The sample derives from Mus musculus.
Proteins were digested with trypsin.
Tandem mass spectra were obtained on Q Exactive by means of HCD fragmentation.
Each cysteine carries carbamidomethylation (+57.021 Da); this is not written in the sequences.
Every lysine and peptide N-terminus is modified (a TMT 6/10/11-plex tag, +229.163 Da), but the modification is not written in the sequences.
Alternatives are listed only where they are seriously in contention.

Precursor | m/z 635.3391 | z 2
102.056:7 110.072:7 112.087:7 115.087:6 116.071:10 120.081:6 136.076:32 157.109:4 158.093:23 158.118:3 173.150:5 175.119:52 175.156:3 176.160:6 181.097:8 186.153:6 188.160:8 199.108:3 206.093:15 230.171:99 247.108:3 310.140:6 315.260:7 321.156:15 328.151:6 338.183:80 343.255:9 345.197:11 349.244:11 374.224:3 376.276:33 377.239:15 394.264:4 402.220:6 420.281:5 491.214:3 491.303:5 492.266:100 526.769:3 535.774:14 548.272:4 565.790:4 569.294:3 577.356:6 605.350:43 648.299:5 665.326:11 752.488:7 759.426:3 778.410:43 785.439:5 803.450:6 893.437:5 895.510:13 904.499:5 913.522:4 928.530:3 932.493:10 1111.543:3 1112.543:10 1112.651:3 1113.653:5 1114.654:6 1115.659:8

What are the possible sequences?
FDLPTEYR
Posterior probability: 0.99

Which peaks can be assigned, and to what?
  492.266 b2
  230.171 tag ion
  338.183 y2
  175.119 y1
  605.350 b3
  778.410 y6
  136.076 immonium Y
  158.093 y1-NH3
  321.156 y2-NH3
  377.239 b1
  349.244 a1
  665.326 y5
  932.493 b6
  181.097 int PT-H2O
  112.087 immonium R-NH3
  102.056 immonium E
  577.356 a3
  310.140 int PTE-H2O
  803.450 b5
  120.081 immonium F
  328.151 int PTE
  904.499 a6
  893.437 y7
  785.439 b5-H2O
  648.299 y5-NH3
  157.109 y1-H2O
  199.108 int PT
  491.214 int PTEY

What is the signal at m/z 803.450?
The ion b5 accounts for m/z 803.450: the first 5 residues (FDLPT), charge 1+.

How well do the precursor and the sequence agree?
Error in ppm: +2.6 (calculated m/z 635.3375).